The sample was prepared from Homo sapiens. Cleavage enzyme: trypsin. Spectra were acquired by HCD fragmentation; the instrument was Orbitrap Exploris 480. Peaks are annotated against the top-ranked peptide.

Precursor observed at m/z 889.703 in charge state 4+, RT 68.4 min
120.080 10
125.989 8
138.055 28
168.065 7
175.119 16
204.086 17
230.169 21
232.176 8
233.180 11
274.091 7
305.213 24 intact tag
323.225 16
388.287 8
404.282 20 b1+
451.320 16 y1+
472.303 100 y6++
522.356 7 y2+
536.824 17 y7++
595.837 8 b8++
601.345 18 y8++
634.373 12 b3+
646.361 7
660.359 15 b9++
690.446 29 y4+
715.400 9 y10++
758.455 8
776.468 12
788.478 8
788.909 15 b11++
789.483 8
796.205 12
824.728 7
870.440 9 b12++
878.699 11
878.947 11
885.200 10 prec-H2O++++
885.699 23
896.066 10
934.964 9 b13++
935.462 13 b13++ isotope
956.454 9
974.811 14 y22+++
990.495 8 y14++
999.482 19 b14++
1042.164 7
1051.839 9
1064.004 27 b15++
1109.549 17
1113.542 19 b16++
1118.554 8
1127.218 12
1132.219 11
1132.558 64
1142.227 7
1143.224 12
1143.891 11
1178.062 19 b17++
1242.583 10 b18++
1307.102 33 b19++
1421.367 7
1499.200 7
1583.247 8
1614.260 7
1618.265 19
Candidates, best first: {"[+304.2071]-VTEGTIREEQEYEEEVEEEPRPAAK[+304.2071]": "high"}
Modifications: a TMTpro tag on the N-terminus and a TMTpro tag on K25
Calculated mass: 3554.7873 Da
Matched intensity: 49%
Cleavages seen: 16 of 24
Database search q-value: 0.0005
Protein match: Band 4.1-like protein 2 (EPB41L2, O43491)
Location: 762-786
Precursor neutral mass: 3554.783 Da